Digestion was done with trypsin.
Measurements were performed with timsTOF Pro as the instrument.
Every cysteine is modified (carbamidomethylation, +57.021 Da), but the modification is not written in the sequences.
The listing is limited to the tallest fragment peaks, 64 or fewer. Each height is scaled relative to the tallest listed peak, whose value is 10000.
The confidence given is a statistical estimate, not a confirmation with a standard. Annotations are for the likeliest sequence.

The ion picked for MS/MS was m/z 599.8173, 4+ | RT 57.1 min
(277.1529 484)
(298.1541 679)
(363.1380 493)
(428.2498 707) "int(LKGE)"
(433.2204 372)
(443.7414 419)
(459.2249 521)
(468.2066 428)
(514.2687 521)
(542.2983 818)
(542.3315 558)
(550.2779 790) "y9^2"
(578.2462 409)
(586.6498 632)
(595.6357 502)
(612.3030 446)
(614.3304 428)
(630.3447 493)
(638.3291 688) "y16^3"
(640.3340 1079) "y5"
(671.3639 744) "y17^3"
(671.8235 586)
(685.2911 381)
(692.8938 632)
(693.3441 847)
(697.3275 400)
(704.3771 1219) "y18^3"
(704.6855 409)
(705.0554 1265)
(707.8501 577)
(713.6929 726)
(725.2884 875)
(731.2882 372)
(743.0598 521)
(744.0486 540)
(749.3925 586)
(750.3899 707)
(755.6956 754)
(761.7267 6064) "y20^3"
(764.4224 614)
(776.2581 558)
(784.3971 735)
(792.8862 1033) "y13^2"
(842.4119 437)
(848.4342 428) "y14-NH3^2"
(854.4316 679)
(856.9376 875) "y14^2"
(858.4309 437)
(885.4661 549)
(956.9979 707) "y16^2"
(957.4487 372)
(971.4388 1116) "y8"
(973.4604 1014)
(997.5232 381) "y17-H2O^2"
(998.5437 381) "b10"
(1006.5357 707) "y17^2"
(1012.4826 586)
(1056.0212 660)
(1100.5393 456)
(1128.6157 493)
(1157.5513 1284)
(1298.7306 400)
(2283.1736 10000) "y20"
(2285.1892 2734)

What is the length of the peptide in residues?
The peptide has 21 residues.

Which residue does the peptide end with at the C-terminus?
K, that is, lysine.

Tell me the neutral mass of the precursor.
First m/z − 1.00728, then × 4: 2395.240 Da.

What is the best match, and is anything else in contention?
IGDVVSLKGEIWKTDDENHIK, 99%

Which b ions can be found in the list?
b10.